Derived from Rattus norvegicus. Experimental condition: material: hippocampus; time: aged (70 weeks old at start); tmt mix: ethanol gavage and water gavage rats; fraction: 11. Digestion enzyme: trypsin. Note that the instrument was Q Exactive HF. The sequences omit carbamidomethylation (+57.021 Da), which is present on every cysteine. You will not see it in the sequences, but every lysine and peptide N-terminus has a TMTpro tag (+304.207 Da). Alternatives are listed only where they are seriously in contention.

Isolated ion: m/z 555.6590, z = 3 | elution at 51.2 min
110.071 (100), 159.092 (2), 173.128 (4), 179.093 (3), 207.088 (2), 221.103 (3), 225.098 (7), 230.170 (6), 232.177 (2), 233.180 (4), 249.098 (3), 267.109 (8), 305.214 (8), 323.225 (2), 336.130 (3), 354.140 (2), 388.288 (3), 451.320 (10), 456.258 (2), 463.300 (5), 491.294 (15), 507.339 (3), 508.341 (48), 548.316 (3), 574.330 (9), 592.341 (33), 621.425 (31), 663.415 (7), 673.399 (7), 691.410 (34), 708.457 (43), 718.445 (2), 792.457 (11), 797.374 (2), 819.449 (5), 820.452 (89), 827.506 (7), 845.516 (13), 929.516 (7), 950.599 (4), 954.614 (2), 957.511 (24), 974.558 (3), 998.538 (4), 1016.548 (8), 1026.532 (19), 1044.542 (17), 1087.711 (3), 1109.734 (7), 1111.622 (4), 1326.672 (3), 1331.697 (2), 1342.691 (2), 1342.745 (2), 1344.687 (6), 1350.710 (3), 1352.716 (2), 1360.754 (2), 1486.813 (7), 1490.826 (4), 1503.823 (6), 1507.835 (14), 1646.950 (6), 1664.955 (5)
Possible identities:
  WTVEHSLGK: 0.99
Elemental formula: C64[13C]14H123N15[15N]4O20
Monoisotopic mass: 1663.9543 Da
Precursor mass error: +0.5 ppm
Explained intensity: 82%
Bond coverage: 8 of 8
Observed mass: 1663.955 Da
Interpreted peaks:
y1 451.320
y2 508.341
y3 621.425
y4 708.457
y5 845.516
y6 974.558
b1 491.294
b2 592.341
b3 691.410
b4 820.452
b5 957.511
b6 1044.542
y5-18 827.506
b2-18 574.330
b3-18 673.399
b6-18 1026.532
a1 463.300
a3 663.415
a4 792.457
a5 929.516
a6 1016.548
prec 1664.955
internal-HS-18 207.088
internal-HS 225.098
internal-EH-18 249.098
internal-EH 267.109
internal-EHS-18 336.130
internal-EHS 354.140
Imm-H 110.071
Imm-W 159.092
whole tag 305.214